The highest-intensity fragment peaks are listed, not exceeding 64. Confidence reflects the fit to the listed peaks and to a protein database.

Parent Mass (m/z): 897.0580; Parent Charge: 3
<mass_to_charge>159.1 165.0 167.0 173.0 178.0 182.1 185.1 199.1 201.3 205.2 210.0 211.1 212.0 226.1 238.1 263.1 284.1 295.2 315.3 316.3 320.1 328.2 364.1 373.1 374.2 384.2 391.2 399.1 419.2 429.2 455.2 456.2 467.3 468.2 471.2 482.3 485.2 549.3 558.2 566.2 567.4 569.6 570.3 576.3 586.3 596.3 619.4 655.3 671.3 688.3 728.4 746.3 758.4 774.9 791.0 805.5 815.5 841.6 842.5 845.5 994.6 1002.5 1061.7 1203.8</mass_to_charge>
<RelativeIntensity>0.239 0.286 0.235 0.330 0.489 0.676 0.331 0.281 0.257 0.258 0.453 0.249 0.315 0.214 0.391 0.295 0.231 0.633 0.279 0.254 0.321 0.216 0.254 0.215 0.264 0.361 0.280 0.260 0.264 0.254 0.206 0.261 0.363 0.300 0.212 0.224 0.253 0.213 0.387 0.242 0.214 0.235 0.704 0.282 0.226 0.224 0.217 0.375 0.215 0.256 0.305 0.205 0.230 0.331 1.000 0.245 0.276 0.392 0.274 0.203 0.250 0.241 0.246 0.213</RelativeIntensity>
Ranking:
#1 ADPSAQTGIC(cam)MAVEGDNC(cam)VFDGVIY | probable
Modifications: carbamidomethylation on C10 and carbamidomethylation on C18
Elemental formula: C113H173N29O41S3
Cleavages seen: 8 of 24
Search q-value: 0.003
Precursor neutral mass: 2688.152 Da
Cleavage: one end was not made by the enzyme
Identified fragments: 182.1: y1 | 295.2: y2 | 566.2: y5 | 284.1: b3 | 570.3: b6 | 671.3: b7 | 728.4: b8 | 841.6: b9 | 159.1: a2 | 842.5: b9 M+1

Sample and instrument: Enzyme used for proteolysis: trypsin. The spectra were recorded with HCD fragmentation. Fragment masses are of low resolution, good to about 0.5 m/z.